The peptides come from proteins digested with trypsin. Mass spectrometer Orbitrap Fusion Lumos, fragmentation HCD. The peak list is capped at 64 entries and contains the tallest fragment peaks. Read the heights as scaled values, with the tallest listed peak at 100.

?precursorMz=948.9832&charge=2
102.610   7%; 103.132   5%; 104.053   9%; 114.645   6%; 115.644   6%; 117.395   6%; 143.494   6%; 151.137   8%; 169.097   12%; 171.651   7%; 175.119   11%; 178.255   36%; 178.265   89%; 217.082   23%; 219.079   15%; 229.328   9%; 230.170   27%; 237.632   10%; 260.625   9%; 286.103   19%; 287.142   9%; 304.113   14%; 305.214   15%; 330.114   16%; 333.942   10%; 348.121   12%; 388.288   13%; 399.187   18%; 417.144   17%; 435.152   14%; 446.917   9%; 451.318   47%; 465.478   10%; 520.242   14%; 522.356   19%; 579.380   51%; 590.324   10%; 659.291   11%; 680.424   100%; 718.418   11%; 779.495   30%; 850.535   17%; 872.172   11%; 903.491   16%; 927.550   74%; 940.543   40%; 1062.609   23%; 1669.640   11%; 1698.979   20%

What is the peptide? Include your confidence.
{"MSESLDTADPAVTGAK(+304.21)": 0.99}

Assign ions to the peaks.
680.424 -> y4, 579.380 -> y3, 451.318 -> y1, 779.495 -> y5, 1062.609 -> y8, 522.356 -> y2, 286.103 -> internal SES-H2O, 850.535 -> y6, 417.144 -> b4-H2O, 330.114 -> b3-H2O, 305.214 -> tag ion, 219.079 -> b2, 304.113 -> internal SES, 435.152 -> b4, 348.121 -> b3, 104.053 -> imm. M

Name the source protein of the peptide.
Ras-related protein Rab-3A (Rab3a, P63011), residues 187 to 202.

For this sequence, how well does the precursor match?
Taking 948.9808 as the calculated m/z, the error equals +2.5 ppm.